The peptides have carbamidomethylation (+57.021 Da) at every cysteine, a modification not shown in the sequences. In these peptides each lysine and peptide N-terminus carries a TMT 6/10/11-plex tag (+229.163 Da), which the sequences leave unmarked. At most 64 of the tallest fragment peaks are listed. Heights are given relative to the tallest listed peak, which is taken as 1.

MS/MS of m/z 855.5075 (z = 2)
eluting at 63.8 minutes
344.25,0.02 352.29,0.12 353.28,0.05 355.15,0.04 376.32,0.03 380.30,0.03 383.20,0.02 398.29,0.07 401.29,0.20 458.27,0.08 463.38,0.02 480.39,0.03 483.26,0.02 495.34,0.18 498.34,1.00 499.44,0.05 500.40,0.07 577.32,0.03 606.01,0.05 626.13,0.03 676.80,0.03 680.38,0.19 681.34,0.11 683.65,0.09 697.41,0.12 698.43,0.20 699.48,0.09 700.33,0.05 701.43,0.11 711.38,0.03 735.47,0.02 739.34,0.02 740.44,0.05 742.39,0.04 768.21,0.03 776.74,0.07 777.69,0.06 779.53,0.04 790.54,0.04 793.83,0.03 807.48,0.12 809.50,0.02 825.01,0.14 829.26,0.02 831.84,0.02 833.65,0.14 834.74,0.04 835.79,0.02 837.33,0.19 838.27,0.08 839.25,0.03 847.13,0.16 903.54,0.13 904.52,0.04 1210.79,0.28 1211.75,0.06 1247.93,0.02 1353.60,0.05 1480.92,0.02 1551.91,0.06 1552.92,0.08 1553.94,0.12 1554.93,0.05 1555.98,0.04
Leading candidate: NRPPLPAGTNSK (prob. 0.99)
PTMs: only the fixed ones
Chemical formula: C69[13C]8H130N20[15N]2O21
Mass error: +0.8 ppm
Matched intensity: 18%
Bond coverage: 7 of 11
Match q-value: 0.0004
Source protein: Lamina-associated polypeptide 2, isoform alpha (TMPO, P42166)
Location: 49-60
Taxon: Homo sapiens
What each peak is: 344.25: b(1), 376.32: y(1), 463.38: y(2), 483.26: b(2)-NH3, 500.40: b(2), 577.32: y(3), 606.01: y(10)^2, 735.47: y(5), 779.53: a(5), 790.54: b(5)-NH3, 807.48: b(5), 903.54: y(7), 1210.79: y(10), 1211.75: y(10) M+1, 1247.93: b(10)

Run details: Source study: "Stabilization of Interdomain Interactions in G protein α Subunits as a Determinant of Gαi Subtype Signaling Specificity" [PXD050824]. Biological source: Homo sapiens. Cleaved with trypsin. The instrument was Orbitrap Fusion, and the fragmentation method was CID. Fragment masses are of low resolution, good to about 0.5 m/z.